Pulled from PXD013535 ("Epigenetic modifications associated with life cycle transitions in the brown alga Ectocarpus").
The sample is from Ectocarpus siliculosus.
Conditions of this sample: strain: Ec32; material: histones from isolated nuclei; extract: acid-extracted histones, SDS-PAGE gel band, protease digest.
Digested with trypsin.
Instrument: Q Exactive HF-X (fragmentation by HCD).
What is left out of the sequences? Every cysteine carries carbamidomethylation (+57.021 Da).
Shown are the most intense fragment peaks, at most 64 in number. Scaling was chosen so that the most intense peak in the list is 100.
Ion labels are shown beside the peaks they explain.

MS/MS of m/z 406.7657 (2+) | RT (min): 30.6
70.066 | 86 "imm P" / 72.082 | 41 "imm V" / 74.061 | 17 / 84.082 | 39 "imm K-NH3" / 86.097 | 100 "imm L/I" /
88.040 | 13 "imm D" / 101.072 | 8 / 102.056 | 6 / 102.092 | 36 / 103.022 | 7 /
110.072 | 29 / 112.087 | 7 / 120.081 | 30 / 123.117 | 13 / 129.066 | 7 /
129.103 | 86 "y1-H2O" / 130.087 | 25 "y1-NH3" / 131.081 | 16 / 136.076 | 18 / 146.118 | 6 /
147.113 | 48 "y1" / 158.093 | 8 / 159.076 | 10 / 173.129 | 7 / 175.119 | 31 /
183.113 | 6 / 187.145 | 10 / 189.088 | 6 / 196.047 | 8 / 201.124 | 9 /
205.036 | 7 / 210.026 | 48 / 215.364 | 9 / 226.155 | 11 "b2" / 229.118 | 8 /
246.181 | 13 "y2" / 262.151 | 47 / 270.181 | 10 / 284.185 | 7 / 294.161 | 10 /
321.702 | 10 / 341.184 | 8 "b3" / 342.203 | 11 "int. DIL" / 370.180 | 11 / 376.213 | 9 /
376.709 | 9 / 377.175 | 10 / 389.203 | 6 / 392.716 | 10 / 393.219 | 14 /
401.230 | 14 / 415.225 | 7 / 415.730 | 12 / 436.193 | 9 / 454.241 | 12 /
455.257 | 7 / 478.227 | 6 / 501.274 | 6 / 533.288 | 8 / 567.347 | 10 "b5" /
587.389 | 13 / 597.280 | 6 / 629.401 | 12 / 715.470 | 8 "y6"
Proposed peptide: PKDILVK
Certainty: about even, 50%
Precursor neutral mass: 811.517 Da